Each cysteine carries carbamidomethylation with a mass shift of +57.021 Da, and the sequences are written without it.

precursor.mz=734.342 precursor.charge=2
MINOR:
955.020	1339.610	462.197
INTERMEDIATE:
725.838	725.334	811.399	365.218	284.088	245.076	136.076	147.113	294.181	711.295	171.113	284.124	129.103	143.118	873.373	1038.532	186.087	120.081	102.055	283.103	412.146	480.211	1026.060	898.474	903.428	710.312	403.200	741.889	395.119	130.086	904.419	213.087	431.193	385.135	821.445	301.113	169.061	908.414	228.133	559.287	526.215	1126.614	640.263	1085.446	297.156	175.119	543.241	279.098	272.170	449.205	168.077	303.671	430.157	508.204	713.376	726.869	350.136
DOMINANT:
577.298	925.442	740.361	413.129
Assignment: QGDELNAYPDAFK - confident
Molecular formula: C65H94N16O23
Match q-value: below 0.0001
Neutral mass: 1466.669 Da
Order not fixed by the main ion series: P9-D10
Annotated peaks: 102.055 immonium E, 120.081 immonium F, 129.103 y1-H2O, 130.086 y1-NH3, 136.076 immonium Y, 147.113 y1, 168.077 b2-H2O, 169.061 b2-NH3, 186.087 b2, 213.087 int PD, 228.133 int LN, 245.076 int DE, 283.103 b3-H2O, 284.088 b3-NH3, 284.124 int PDA, 294.181 y2, 301.113 b3, 365.218 y3, 412.146 b4-H2O, 413.129 b4-NH3, 430.157 b4, 431.193 int PDAF, 526.215 b5-NH3, 543.241 b5, 559.287 y5-H2O, 577.298 y5, 640.263 b6-NH3, 710.312 b7-H2O, 711.295 b7-NH3, 725.334 precursor-H2O++, 725.838 precursor-H2O++ isotope, 740.361 y6, 811.399 y7, 873.373 b8-H2O, 908.414 y8-NH3, 925.442 y8, 1038.532 y9, 1085.446 b10-H2O, 1339.610 y12

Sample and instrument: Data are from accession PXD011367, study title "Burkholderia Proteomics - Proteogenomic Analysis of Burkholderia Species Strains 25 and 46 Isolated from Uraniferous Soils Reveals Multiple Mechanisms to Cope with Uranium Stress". The sample originates from Burkholderia sp. H5.7(2011). The sample: strain: SRS-46; genome: SAMN08567954; material: cells; treatment: uranyl nitrate; dose: 1000 µM uranium; time: 1 day; medium: 4 M medium with 0.04% yeast extract. Digestion: trypsin. These spectra were measured on Q Exactive.